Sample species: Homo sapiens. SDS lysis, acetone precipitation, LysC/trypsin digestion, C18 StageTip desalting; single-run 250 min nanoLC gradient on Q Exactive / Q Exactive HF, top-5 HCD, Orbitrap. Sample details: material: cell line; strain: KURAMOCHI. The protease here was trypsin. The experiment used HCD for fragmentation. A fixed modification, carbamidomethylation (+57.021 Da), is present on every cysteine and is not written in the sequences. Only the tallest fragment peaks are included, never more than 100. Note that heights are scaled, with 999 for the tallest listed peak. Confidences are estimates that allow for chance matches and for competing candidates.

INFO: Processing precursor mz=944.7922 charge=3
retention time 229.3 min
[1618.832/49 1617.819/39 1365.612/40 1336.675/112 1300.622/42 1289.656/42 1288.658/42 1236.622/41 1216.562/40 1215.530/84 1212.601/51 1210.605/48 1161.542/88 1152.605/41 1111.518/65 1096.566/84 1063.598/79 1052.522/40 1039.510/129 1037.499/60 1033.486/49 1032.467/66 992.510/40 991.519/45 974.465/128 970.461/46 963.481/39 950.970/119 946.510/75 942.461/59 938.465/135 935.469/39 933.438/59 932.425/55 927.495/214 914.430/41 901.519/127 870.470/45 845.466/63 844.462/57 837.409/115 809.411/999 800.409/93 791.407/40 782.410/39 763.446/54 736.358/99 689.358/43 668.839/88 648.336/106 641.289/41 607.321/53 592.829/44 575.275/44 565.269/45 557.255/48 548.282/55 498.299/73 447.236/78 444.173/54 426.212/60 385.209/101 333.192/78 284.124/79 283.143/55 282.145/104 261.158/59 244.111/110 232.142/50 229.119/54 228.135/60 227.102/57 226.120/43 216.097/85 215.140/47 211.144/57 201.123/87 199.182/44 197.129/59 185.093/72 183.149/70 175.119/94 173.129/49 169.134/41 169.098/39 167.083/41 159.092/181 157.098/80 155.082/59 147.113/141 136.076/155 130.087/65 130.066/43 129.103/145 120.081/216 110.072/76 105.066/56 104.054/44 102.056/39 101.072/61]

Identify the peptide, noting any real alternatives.
GWMSILDEPGEPPSPSLTTTSTSQWK [firm]

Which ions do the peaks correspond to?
{"147.113": "y1", "333.192": "y2", "548.282": "y4", "736.358": "y6", "837.409": "y7", "938.465": "y8", "1039.510": "y9", "1152.605": "y10", "1336.675": "y12", "668.839": "y12^2+", "1617.819": "y15", "809.411": "y15^2+", "950.970": "y18^2+", "244.111": "b2", "575.275": "b5", "932.425": "b8", "1215.530": "b11", "129.103": "y1-H2O", "130.087": "y1-NH3", "800.409": "y15-H2O^2+", "942.461": "y18-NH3^2+", "444.173": "b4-H2O", "557.255": "b5-H2O", "282.145": "internal PPS", "284.124": "internal EPG", "385.209": "internal SPSL", "101.072": "imm Q", "102.056": "imm E", "104.054": "imm M", "159.092": "imm W", "1618.832": "y15 13C"}

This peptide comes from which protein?
TRIO and F-actin-binding protein (TRIOBP, Q9H2D6), residues 1783 to 1808.

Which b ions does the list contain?
b2, b5, b8 and b11.